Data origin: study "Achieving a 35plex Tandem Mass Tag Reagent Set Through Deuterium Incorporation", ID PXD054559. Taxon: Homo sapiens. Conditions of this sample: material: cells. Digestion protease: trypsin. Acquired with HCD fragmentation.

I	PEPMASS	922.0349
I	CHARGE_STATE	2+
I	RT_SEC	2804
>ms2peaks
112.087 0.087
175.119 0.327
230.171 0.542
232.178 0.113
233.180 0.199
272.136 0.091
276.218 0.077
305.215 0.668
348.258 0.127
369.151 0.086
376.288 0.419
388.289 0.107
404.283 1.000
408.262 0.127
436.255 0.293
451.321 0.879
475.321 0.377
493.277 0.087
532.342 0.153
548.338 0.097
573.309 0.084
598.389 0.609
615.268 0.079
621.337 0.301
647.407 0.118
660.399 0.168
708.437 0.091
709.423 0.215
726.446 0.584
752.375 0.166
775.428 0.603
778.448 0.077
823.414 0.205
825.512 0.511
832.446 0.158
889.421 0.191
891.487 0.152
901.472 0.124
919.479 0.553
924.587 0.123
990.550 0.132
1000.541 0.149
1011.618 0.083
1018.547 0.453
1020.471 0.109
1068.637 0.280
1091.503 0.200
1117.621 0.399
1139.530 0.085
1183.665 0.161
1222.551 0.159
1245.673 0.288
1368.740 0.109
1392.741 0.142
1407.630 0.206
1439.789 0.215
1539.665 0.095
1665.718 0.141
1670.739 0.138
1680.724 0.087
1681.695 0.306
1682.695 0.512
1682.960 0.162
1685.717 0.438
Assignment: (+304.21)-VAGQDGSVVQFK(+304.21)
Confidence: 99%
Chemical formula: C70[13C]14H137N17[15N]4O24
Calculated monoisotopic mass: 1842.0496 Da
Matched intensity: 61%
Bond coverage: 11 of 11
Precursor neutral mass: 1842.055 Da
Stretches of unproven order: none
Annotation: b(1) = 404.283, y(1) = 451.321, cleaved tag = 305.215, y(2) = 598.389, b(5) = 775.428, y(3) = 726.446, b(7) = 919.479, y(4) = 825.512, b(8) = 1018.547, a(1) = 376.288, b(9) = 1117.621, b(2) = 475.321, b(10) = 1245.673, y(7) = 1068.637, y(3)-NH3 = 709.423, y(11) = 1439.789, b(4) = 660.399, y(8) = 1183.665, b(6) = 832.446, b(3) = 532.342, a(7) = 891.487, b(8)-H2O = 1000.541, b(11) = 1392.741, a(8) = 990.550, b(7)-H2O = 901.472, y(5) = 924.587, y(10) = 1368.740, y(3)-H2O = 708.437, y(6) = 1011.618